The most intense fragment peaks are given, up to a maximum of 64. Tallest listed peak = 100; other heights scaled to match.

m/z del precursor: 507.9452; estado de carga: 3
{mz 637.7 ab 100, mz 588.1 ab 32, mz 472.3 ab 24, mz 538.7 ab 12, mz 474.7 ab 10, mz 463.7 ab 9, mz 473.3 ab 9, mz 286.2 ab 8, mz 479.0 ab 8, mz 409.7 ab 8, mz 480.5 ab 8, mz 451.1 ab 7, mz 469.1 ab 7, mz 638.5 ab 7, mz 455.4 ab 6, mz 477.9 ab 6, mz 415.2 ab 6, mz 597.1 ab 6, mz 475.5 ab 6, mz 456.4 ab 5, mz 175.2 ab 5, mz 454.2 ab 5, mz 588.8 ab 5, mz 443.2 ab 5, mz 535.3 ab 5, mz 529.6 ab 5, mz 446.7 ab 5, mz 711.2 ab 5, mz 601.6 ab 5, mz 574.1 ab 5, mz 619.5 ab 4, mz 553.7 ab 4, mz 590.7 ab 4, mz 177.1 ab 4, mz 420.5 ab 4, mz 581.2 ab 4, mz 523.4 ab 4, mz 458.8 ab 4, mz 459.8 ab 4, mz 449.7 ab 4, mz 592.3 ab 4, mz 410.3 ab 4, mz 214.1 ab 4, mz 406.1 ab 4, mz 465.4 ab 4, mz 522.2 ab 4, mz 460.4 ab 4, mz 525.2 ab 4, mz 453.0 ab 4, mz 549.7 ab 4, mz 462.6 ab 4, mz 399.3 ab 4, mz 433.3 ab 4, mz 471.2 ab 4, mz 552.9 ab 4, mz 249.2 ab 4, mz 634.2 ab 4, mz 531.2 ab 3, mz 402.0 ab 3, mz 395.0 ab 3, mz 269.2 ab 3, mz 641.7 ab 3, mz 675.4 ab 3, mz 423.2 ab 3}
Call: TM(+15.99)VVQEFRGVLAR, almost certain, 99%
Modified residues: oxidation on M2
Theoretical neutral mass: 1520.8133 Da
Precursor mass error: +0.3 ppm
Explained intensity: 34%
Cleavages seen: 4 of 12
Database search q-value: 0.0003
Observed mass: 1520.814 Da
Stretches of unproven order: T1-M2, Q5-A12
Fragment matches:
{mz 637.7 ab 100 ion y11++, mz 588.1 ab 32 ion y10++, mz 472.3 ab 24 ion unassigned, mz 538.7 ab 12 ion y9++, mz 474.7 ab 10 ion y8++ or y12+++, mz 463.7 ab 9 ion unassigned, mz 473.3 ab 9 ion unassigned, mz 286.2 ab 8 ion unassigned, mz 479.0 ab 8 ion unassigned, mz 409.7 ab 8 ion unassigned, mz 480.5 ab 8 ion unassigned, mz 451.1 ab 7 ion unassigned, mz 469.1 ab 7 ion unassigned, mz 638.5 ab 7 ion unassigned, mz 455.4 ab 6 ion unassigned, mz 477.9 ab 6 ion unassigned, mz 415.2 ab 6 ion unassigned, mz 597.1 ab 6 ion unassigned, mz 475.5 ab 6 ion unassigned, mz 456.4 ab 5 ion unassigned, mz 175.2 ab 5 ion y1+, mz 454.2 ab 5 ion unassigned, mz 588.8 ab 5 ion unassigned, mz 443.2 ab 5 ion unassigned, mz 535.3 ab 5 ion unassigned, mz 529.6 ab 5 ion unassigned, mz 446.7 ab 5 ion unassigned, mz 711.2 ab 5 ion unassigned, mz 601.6 ab 5 ion unassigned, mz 574.1 ab 5 ion unassigned, mz 619.5 ab 4 ion unassigned, mz 553.7 ab 4 ion unassigned, mz 590.7 ab 4 ion unassigned, mz 177.1 ab 4 ion unassigned, mz 420.5 ab 4 ion unassigned, mz 581.2 ab 4 ion unassigned, mz 523.4 ab 4 ion unassigned, mz 458.8 ab 4 ion unassigned, mz 459.8 ab 4 ion unassigned, mz 449.7 ab 4 ion unassigned, mz 592.3 ab 4 ion unassigned, mz 410.3 ab 4 ion unassigned, mz 214.1 ab 4 ion unassigned, mz 406.1 ab 4 ion unassigned, mz 465.4 ab 4 ion unassigned, mz 522.2 ab 4 ion unassigned, mz 460.4 ab 4 ion unassigned, mz 525.2 ab 4 ion unassigned, mz 453.0 ab 4 ion unassigned, mz 549.7 ab 4 ion unassigned, mz 462.6 ab 4 ion unassigned, mz 399.3 ab 4 ion unassigned, mz 433.3 ab 4 ion unassigned, mz 471.2 ab 4 ion unassigned, mz 552.9 ab 4 ion unassigned, mz 249.2 ab 4 ion unassigned, mz 634.2 ab 4 ion unassigned, mz 531.2 ab 3 ion unassigned, mz 402.0 ab 3 ion unassigned, mz 395.0 ab 3 ion unassigned, mz 269.2 ab 3 ion unassigned, mz 641.7 ab 3 ion unassigned, mz 675.4 ab 3 ion unassigned, mz 423.2 ab 3 ion unassigned}

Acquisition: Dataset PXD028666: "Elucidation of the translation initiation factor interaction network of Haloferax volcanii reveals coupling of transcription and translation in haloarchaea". This one is from Haloferax volcanii. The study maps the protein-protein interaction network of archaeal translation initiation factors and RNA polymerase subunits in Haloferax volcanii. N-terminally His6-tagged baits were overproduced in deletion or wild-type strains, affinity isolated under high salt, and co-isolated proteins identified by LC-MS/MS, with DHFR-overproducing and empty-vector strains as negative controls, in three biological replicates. For digestion, trypsin was used. Tandem mass spectra were obtained on LTQ Orbitrap Velos by means of CID fragmentation. The fragment scans are low resolution (about ±0.5 m/z).